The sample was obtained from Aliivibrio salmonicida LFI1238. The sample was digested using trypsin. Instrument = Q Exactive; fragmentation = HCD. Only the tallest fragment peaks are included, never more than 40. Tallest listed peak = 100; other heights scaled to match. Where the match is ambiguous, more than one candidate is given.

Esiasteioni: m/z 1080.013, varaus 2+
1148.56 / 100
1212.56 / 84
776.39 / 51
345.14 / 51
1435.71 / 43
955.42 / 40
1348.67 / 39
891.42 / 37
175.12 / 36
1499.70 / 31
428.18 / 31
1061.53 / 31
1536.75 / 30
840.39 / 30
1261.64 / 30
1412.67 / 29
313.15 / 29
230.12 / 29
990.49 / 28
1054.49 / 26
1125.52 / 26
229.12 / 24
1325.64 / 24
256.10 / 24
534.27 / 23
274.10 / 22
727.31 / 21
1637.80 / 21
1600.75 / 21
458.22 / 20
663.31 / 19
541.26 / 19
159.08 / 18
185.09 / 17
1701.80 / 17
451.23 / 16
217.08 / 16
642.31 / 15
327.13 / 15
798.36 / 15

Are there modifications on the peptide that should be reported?
Yes. The peptide carries the following: oxidation on M17.

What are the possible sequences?
IDTGATTSSISAVDIEM[+15.9949]FER (confidence 99%)

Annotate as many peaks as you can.
  175.12 y1
  451.23 y3
  727.31 y5
  840.39 y6
  955.42 y7
  1054.49 y8
  1125.52 y9
  1212.56 y10
  1325.64 y11
  1412.67 y12
  1499.70 y13
  1600.75 y14
  1701.80 y15
  229.12 b2
  458.22 b5
  534.27 y4-CH4SO
  663.31 y5-CH4SO
  776.39 y6-CH4SO
  891.42 y7-CH4SO
  990.49 y8-CH4SO
  1061.53 y9-CH4SO
  1148.56 y10-CH4SO
  1261.64 y11-CH4SO
  1348.67 y12-CH4SO
  1435.71 y13-CH4SO
  1536.75 y14-CH4SO
  1637.80 y15-CH4SO
  541.26 b6-H2O
  642.31 b7-H2O
  159.08 int(TG)
  230.12 int(TGA)
  256.10 int(DTG-H2O)
  274.10 int(DTG)
  345.14 int(DTGA)

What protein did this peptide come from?
Lipoprotein (VSAL_II0788, B6ES57), residues 104 to 123.

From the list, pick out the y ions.
y1, y3, y5, y6, y7, y8, y9, y10, y11, y12, y13, y14 and y15.